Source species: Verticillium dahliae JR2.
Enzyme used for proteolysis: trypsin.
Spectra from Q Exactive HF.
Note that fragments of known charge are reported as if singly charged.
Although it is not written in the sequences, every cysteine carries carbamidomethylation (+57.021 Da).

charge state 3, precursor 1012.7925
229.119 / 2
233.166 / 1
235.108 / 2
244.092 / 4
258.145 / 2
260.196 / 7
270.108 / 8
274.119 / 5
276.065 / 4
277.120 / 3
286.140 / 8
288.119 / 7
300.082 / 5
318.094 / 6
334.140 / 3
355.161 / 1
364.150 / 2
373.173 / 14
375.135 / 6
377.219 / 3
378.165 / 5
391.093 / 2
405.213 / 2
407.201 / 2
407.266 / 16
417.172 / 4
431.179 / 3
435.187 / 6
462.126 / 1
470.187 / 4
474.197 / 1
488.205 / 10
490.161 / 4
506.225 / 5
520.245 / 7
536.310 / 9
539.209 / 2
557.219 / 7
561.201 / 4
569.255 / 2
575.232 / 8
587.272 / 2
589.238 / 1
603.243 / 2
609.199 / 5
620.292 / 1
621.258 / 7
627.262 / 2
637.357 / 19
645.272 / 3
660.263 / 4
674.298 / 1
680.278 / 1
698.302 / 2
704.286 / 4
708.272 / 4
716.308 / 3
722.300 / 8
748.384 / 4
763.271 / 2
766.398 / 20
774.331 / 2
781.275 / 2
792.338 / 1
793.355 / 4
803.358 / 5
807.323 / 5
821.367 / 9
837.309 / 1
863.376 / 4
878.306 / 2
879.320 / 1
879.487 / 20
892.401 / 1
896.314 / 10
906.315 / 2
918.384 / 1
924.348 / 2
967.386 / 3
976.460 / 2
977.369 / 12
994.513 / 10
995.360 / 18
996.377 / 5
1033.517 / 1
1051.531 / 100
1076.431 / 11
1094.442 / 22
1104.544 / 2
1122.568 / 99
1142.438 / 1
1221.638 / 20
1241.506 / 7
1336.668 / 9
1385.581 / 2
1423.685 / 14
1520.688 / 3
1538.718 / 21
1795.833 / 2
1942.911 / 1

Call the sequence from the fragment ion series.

A precursor at m/z 1012.7925 with charge 3+ means a neutral mass of 3035.356 Da.

The y series goes from the C-terminus, and its starting value is water plus a proton (19.018):
y2 260.196: +241.178 = a gap that may be K + L/I (this step gives no order)
y3 407.266: +147.070 = F
y4 536.310: +129.044 = E
y5 637.357: +101.047 = T
y6 766.398: +129.041 = E
y7 879.487: +113.089 = L/I
y8 994.513: +115.026 = D
y9 1051.531: +57.018 = G
y10 1122.568: +71.037 = A
y11 1221.638: +99.070 = V
y12 1336.668: +115.030 = D
y13 1423.685: +87.017 = S
y14 1538.718: +115.033 = D
y? 1942.911: +404.193 = unidentified residues
Last y -> MH+ (whole peptide): 1093.45 = unidentified residues

b ions: N-terminus first, starting mass one proton (1.007):
b? 288.119: +287.112 = a gap that may be T + W (this step gives no order)
b? 435.187: +147.068 = F
b? 506.225: +71.038 = A
b? 621.258: +115.033 = D
b? 781.275: +160.017 = C(+57.02)
b? 896.314: +115.039 = D
b? 1094.442: +198.128 = a mass that would fit V + V
b? 1241.506: +147.064 = F

Joining the ladders at b 1241.506 and y 1538.718: 257.15 = a gap that may be E + K, or R + T (this step gives no order)

What the steps support is [gap 287.112]FADCD[gap 198.128]F[gap 257.15]DSDVAGDLETEF[gap 241.178]; they leave the rest open. Read L as L or I.

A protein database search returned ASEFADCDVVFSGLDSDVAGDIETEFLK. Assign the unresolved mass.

The gap of 287.112 is ASE, calculated 287.112.
The gap of 198.128 is VV, calculated 198.137.
The gap of 257.15 is SGL, calculated 257.138.
The gap of 241.178 is LK, calculated 241.179.
Its calculated mass is 3035.359 Da, and the precursor gives 3035.356.

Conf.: 99%
Annotation: 1051.531 = y_9; 1122.568 = y_10; 1094.442 = b_10; 1538.718 = y_14; 879.487 = y_7; 1221.638 = y_11; 766.398 = y_6; 637.357 = y_5; 995.360 = b_9; 407.266 = y_3; 1423.685 = y_13; 373.173 = int. SGLD; 977.369 = b_9-H2O; 1076.431 = b_10-H2O; 896.314 = b_8; 994.513 = y_8; 488.205 = b_5-H2O; 1336.668 = y_12; 536.310 = y_4; 270.108 = b_3-H2O; 286.140 = int. GLD; 1241.506 = b_11; 621.258 = b_6; 260.196 = y_2; 288.119 = b_3; 318.094 = int. DSD; 435.187 = b_4; 375.135 = int. CDV; 506.225 = b_5; 300.082 = int. DSD-H2O; 378.165 = int. TEF; 417.172 = b_4-H2O; 490.161 = int. DCDV; 276.065 = int. DC; 748.384 = y_6-H2O; 244.092 = int. AGD; 334.140 = int. FAD; 431.179 = int. LDSD; 967.386 = a_9; 277.120 = int. EF; 1520.688 = y_14-H2O; 258.145 = int. SGL; 391.093 = int. DCD; 603.243 = b_6-H2O; 781.275 = b_7; 1104.544 = y_10-H2O; 1385.581 = b_13; 364.150 = int. SEF; 229.119 = int. LD; 878.306 = b_8-H2O; 1795.833 = y_17; 405.213 = int. FSGL; 235.108 = int. FS; 763.271 = b_7-H2O; 462.126 = int. ADCD; 1942.911 = y_18; 1033.517 = y_9-H2O